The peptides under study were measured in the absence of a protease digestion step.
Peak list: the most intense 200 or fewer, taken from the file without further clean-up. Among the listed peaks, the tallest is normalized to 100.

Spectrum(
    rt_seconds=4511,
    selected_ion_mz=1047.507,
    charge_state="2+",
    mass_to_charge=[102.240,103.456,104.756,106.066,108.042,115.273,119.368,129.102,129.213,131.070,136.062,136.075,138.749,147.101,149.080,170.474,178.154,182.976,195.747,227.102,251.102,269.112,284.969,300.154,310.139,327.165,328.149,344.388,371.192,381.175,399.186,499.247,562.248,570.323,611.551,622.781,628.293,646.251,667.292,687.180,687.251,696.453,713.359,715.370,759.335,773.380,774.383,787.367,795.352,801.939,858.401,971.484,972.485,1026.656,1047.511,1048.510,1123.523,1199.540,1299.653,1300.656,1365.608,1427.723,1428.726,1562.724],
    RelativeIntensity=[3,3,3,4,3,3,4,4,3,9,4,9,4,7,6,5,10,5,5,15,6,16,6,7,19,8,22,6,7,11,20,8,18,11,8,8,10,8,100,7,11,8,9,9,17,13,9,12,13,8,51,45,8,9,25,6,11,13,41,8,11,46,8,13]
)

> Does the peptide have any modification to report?
Nope.

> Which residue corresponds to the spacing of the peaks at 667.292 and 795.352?
A residue mass of 128.059, that of glutamine (Q), matches the observed gap of 128.060.

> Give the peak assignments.
269.11 = y2 +YS | 667.29 = y6 | 795.35 = y7 +Q | 1123.52 = y10 +TNL | 300.15 = b3 +LAD | 371.19 = b4 +A | 499.25 = b5 +Q | 628.29 = b6 +E | 759.34 = b7 +M | 858.40 = b8 +V | 971.48 = b9 +I | 1299.65 = b12 +TNL | 1427.72 = b13 +Q | 251.10 = y2-H2O | 1047.51 = precursor++ | 227.10 = int. PE | 310.14 = int. PET-H2O | 328.15 = int. PET | 399.19 = int. PETA | 562.25 = int. PETAY | 136.08 = Imm-Y | 972.49 = b9 M+1 | 1300.66 = b12 M+1 | 1428.73 = b13 M+1

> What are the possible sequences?
LADAQEMVITNLQPETAYS (confidence 99%)

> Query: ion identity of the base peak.
The annotation at m/z 667.292 is y6, which stands for the last 6 residues (PETAYS), charge 1+.

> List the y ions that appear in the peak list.
y2, y6, y7 and y10.

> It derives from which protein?
protein-tyrosine-phosphatase (PTPRS, E1BIU8), residues 830 to 848.

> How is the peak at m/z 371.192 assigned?
The signal at m/z 371.192 is annotated b4: the first 4 residues (LADA), charge 1+.